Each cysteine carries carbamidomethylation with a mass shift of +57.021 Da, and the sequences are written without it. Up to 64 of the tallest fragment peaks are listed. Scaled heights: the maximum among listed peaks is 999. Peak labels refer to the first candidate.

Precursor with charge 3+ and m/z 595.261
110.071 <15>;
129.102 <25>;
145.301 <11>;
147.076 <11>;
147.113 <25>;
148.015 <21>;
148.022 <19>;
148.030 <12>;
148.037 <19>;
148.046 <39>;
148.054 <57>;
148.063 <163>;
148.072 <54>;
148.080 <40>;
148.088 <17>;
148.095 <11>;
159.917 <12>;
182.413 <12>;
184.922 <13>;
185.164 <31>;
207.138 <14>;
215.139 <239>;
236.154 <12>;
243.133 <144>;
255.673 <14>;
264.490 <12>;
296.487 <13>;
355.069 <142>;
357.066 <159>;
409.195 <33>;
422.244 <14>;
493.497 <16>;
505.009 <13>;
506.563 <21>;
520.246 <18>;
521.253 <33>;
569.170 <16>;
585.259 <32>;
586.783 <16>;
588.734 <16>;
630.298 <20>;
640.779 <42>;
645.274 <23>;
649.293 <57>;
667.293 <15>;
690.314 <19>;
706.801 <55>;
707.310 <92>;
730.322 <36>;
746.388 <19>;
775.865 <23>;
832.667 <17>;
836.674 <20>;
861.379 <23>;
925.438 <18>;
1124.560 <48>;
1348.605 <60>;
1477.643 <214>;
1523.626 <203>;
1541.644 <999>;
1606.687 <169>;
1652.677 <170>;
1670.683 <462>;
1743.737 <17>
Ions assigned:
* 147.113 = y1
* 422.244 = y3
* 925.438 = y7
* 585.259 = y9²⁺
* 649.293 = y10²⁺
* 706.801 = y11²⁺
* 1541.644 = y12
* 1670.683 = y13
* 243.133 = b2
* 129.102 = y1-H2O
* 640.779 = y10-NH3²⁺
* 1348.605 = y11-CH4SO
* 1477.643 = y12-CH4SO
* 1523.626 = y12-H2O
* 1606.687 = y13-CH4SO
* 1652.677 = y13-H2O
* 215.139 = a2
* 707.310 = y11²⁺ iso1
Best match: LEEDQEDM[Oxidation]NELM[Oxidation]KK
Probability: 0.99
Other possibilities: -
PTMs: oxidation on M8 and oxidation on M12; Monoisotopic mass: 1782.7652 Da; Matched intensity: 69%; Bonds covered: 8 of 13; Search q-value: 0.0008; Protein match: Unconventional myosin-XVIIIa (Myo18a, Q9JMH9); Species: Mus musculus; Neutral mass: 1782.761 Da; Order not shown by the fragments: E6-D7, M8-L11, M12-K13

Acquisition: The sample originates from Mus musculus. Sample details: material: CD4+ effector T cells; extract: Strep-Tactin affinity purification of PD-1 complexes. Digestion of the proteins employed trypsin. The instrument in this experiment was Orbitrap Fusion Lumos. Fragment m/z values are singly charged equivalents where a charge could be assigned, and as recorded otherwise.